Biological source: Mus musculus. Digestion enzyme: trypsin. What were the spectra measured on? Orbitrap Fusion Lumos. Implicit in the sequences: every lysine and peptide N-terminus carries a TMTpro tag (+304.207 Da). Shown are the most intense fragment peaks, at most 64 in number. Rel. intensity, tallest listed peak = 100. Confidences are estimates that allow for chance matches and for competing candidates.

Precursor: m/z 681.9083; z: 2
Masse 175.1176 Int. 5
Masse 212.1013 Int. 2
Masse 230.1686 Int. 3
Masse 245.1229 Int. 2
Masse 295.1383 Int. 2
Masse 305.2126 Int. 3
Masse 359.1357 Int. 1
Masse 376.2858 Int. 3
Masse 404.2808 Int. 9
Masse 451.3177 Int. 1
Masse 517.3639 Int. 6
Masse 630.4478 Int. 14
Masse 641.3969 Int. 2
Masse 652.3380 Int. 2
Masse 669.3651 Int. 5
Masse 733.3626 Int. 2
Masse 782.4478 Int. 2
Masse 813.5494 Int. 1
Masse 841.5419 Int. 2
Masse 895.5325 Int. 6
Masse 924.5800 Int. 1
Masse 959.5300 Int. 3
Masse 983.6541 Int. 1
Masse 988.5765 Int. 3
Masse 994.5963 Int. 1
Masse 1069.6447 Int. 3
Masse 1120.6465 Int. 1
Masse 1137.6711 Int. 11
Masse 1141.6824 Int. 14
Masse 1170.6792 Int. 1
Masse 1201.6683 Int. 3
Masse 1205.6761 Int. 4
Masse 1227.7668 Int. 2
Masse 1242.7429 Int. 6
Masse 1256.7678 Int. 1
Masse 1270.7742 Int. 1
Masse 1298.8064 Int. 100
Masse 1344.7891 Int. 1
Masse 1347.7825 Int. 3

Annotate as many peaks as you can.
| m/z | ion |
|---|---|
| 175.1176 | y1+ +R |
| 733.3626 | y6+ |
| 959.5300 | y8+ +LL |
| 404.2808 | b1+ +V |
| 517.3639 | b2+ +L |
| 630.4478 | b3+ +L |
| 841.5419 | b5+ +PN |
| 988.5765 | b6+ +M(+15.99) |
| 245.1229 | y2-NH3+ |
| 669.3651 | y6-CH4SO+ |
| 782.4478 | y7-CH4SO+ |
| 895.5325 | y8-CH4SO+ |
| 924.5800 | b6-CH4SO+ |
| 1170.6792 | b8-H2O+ |
| 376.2858 | a1+ |
| 813.5494 | a5+ |
| 359.1357 | internal PNM(+15.99) |
| 305.2126 | cleaved tag |

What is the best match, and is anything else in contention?
VLLPNM(+15.99)ISR
How sure: 0.99